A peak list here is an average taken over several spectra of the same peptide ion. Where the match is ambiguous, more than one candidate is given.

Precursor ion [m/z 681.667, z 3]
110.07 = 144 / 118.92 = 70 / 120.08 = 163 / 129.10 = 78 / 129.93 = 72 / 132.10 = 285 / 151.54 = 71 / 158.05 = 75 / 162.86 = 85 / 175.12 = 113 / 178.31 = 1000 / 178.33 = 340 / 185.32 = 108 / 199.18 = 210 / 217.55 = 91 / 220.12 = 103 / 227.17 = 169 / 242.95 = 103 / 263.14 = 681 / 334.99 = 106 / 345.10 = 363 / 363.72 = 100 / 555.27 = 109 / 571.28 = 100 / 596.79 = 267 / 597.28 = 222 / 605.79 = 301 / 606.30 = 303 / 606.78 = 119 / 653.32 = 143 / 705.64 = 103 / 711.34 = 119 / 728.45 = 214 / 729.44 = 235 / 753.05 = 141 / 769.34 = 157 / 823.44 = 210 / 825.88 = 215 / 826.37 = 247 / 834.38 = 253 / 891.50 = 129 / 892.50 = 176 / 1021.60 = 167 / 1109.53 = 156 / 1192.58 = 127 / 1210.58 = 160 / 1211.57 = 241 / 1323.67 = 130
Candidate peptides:
* IITHPNFN[Deamidated]GNTLDNDIML, favoured
* IITHPNFNGN[Deamidated]TLDNDIML, outside chance
The doubt is over which residue is modified.
Fragment matches (best match): y_1 +L = 132.10, y_2 +M = 263.14, b_2 +II = 227.17, b_7 = 823.44, b_10 +N[Deamidated]GN = 1109.53, b_10++ = 555.27, b_11 +T = 1210.58, b_11++ = 605.79, b_12 +L = 1323.67, b_15++ +DND = 834.38, b_11-H2O = 1192.58, b_11-H2O++ = 596.79, b_11-NH3++ = 597.28, b_12-H2O++ = 653.32, b_13-NH3++ = 711.34, b_15-NH3++ = 825.88, a_2 = 199.18, DND internal = 345.10, imm. H = 110.07, imm. F = 120.08, b_11++ isotope = 606.30, b_15-NH3++ isotope = 826.37

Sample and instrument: Organism(s): Escherichia coli. Method used for fragmentation: HCD.